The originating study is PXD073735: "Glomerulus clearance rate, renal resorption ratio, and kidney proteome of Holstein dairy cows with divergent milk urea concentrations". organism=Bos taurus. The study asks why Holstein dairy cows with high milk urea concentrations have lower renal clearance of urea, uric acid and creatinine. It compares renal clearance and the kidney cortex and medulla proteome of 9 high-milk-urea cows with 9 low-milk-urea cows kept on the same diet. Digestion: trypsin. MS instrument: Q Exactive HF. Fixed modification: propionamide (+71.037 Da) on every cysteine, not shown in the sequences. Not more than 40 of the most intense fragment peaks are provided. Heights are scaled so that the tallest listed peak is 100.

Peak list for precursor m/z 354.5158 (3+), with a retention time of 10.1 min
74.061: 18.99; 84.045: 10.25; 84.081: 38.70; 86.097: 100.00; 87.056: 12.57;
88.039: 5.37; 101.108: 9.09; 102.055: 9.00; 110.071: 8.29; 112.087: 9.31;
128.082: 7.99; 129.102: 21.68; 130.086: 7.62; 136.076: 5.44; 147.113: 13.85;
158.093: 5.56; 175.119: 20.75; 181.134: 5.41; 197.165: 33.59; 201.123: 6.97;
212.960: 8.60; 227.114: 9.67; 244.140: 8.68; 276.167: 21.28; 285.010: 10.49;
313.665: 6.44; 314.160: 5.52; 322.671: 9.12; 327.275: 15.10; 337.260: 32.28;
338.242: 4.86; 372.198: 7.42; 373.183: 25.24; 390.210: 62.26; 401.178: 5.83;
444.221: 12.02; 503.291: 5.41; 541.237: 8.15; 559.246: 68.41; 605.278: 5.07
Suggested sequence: SRAEDLNTR
Probability correct: 99%
Intensity explained: 62%
Species: Bos taurus
Order not shown by the fragments: S1-R2
Peaks accounted for: {"imm(L/I)": 86.10, "b(5)": 559.25, "y(3)": 390.21, "y(3)-NH3": 373.18, "y(2)": 276.17, "y(1)": 175.12, "imm(T)": 74.06, "imm(N)": 87.06, "b(4)": 444.22, "imm(E-H2O)": 84.05, "b(2)-NH3": 227.11, "imm(R-NH3)": 112.09, "imm(E)": 102.06, "b(2)": 244.14, "b(5)-H2O": 541.24, "y(3)-H2O": 372.20, "b(3)^2": 158.09, "y(4)": 503.29, "imm(D)": 88.04}